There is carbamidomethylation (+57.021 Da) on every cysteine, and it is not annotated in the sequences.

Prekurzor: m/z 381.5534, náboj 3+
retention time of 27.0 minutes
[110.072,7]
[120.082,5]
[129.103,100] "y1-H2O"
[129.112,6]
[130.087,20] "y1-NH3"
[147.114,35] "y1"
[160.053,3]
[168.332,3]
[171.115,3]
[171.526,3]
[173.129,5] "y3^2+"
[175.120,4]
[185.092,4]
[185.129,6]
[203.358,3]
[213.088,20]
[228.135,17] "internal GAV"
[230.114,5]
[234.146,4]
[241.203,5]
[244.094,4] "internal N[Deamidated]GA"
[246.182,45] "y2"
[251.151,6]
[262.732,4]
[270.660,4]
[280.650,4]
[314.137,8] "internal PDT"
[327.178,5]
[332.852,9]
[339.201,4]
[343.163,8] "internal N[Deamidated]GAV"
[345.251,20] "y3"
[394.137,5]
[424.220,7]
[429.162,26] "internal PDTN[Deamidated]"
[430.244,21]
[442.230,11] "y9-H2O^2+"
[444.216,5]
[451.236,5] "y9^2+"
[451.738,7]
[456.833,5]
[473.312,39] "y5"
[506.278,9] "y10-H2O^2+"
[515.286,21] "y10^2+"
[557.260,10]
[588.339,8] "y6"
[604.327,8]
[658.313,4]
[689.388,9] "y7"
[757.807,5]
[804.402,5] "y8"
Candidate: IKPDTN[Deamidated]GAVVK
Chance of being right: 99%
Modifications: deamidation on N6 | Chemical formula: C50H87N13O17 | Calculated monoisotopic mass: 1141.6343 Da | Bonds covered: 9 of 10 | Protein: ATP-dependent RNA helicase DDX19B (DDX19B, Q9UMR2) | Residues: 30-40 | Species: Homo sapiens

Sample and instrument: The biological source of the sample is Homo sapiens. Digestion protease: trypsin. The fragmentation method was HCD.